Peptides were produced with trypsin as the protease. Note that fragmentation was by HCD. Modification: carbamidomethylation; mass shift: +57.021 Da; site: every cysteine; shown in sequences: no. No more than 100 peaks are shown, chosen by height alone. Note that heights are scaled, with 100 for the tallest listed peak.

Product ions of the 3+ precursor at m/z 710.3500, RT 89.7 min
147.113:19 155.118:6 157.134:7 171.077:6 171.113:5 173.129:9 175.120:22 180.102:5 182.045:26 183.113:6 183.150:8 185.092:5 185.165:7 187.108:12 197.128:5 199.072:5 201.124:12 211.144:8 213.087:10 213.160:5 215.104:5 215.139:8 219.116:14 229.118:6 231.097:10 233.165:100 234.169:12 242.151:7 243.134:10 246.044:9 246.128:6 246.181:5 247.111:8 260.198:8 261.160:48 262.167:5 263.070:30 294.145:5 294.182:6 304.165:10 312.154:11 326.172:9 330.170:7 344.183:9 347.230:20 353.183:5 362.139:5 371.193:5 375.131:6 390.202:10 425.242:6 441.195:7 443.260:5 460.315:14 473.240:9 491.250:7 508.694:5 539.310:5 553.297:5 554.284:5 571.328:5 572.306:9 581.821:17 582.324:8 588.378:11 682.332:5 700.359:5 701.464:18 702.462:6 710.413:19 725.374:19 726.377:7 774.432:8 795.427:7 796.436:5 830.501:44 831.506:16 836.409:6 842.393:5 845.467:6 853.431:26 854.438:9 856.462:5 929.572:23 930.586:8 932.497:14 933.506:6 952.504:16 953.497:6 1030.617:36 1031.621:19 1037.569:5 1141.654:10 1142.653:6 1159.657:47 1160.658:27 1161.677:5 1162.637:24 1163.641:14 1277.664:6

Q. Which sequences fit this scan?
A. DM(+15.99)VTELFDPLVQGEVQHR, probability 99%

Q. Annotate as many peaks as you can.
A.
263.070 b2
853.431 y7
1162.637 y10
175.120 y1
725.374 y6
581.821 y10++
952.504 y8
1163.641 y10 M+1
854.438 y7 M+1
582.324 y10++ M+1
726.377 y6 M+1
836.409 y7-NH3
1277.664 y11
539.310 y4
199.072 b2-CH4SO
362.139 b3

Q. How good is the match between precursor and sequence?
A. The computed m/z is 710.3492; the error is therefore +1.1 ppm.

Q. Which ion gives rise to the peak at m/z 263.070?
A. m/z 263.070 is identified as b2, representing the first 2 residues (DM), charge 1+.